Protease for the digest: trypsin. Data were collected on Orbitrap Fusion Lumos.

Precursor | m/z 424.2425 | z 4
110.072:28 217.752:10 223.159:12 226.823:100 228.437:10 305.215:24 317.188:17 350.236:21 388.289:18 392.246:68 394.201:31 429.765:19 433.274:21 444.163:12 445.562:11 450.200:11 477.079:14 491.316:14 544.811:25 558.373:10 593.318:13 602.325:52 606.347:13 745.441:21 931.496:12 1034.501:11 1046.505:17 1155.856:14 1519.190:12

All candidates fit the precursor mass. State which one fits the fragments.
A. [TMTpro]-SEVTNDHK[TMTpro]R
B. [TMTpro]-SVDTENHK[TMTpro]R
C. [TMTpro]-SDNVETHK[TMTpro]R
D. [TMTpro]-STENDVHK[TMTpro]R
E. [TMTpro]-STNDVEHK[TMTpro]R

Candidate B. How many b and y ions match? 1 for A, 6 for B, 1 for C, 1 for D and 1 for E.

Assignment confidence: fairly high
Assignments:
immonium H: 110.07
whole tag: 305.22
b1+: 392.25
y4++: 429.77
b2+: 491.32
y6++: 544.81
y7-H2O++: 593.32
y7++: 602.33
b3+: 606.35